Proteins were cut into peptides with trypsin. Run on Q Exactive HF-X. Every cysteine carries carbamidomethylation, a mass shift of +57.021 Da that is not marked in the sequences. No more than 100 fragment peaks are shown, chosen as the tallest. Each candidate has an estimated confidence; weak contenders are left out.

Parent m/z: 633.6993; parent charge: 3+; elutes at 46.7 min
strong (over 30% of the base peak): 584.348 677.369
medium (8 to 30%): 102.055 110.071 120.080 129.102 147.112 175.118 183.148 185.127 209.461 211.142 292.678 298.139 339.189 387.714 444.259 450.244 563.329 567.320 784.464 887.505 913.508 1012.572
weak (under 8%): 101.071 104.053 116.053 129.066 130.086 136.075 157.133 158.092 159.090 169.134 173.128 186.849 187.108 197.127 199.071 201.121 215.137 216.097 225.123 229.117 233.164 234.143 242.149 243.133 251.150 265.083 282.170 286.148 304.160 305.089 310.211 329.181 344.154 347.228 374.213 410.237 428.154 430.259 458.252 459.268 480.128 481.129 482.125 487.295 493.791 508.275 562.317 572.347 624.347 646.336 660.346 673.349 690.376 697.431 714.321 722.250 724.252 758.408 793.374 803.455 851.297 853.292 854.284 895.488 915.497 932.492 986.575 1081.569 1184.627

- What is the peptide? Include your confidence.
  #1 HLQALNPLVESIPLAQR (prob. 99%)

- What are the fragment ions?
  175.118 is y1; 374.213 is y3; 487.295 is y4; 584.348 is y5; 292.678 is y5++; 697.431 is y6; 784.464 is y7; 913.508 is y8; 1012.572 is y9; 251.150 is b2; 450.244 is b4; 563.329 is b5; 282.170 is b5++; 677.369 is b6; 339.189 is b6++; 387.714 is b7++; 887.505 is b8; 444.259 is b8++; 986.575 is b9; 493.791 is b9++; 158.092 is y1-NH3; 286.148 is y2-NH3; 567.320 is y5-NH3; 895.488 is y8-H2O; 660.346 is b6-NH3; 1184.627 is b11-H2O; 157.133 is int AL-CO; 173.128 is int SI-CO; 183.148 is int PL-CO; 185.127 is int AL; 201.121 is int SI; 211.142 is int PL; 229.117 is int VE; 242.149 is int LQ; 310.211 is int PLV; 410.237 is int PLAQ; 101.071 is immonium Q; 102.055 is immonium E; 110.071 is immonium H

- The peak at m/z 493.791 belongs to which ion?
  Peak at m/z 493.791, assigned b9++: the first 9 residues (HLQALNPLV), charge 2+.

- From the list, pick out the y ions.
  y1, y3, y4, y5, y6, y7, y8 and y9.

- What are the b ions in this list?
  b2, b4, b5, b6, b7, b8 and b9.